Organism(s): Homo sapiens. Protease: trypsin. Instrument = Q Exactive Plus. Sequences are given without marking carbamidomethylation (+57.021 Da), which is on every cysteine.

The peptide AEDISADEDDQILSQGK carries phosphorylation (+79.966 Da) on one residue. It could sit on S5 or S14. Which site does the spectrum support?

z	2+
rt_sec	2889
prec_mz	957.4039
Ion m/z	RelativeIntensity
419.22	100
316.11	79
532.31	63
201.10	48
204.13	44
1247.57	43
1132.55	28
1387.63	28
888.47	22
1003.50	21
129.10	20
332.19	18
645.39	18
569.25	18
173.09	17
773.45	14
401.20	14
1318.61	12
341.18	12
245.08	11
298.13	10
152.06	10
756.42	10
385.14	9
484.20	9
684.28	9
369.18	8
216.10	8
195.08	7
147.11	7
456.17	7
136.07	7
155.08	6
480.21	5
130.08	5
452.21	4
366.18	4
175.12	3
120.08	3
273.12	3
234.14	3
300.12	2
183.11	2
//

Placement on S5 fits y4 at 419.22, y5 at 532.31 and y11 at 1247.57; placement on S14 does not. The site is S5, and the peptide is written AEDIS(+79.97)ADEDDQILSQGK.

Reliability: 0.99
Assigned peaks: {"y4": 419.22, "b3": 316.11, "y5": 532.31, "y2": 204.13, "y11": 1247.57, "y10": 1132.55, "y13-98": 1387.63, "y8": 888.47, "y9": 1003.50, "y1-18": 129.10, "y3": 332.19, "y6": 645.39, "b6-98": 569.25, "a2": 173.09, "y7": 773.45, "y12": 1318.61, "internal ED": 245.08, "y7-17": 756.42, "b7-98": 684.28, "internal SQ": 216.10, "y1": 147.11, "y1-17": 130.08, "internal SQG": 273.12}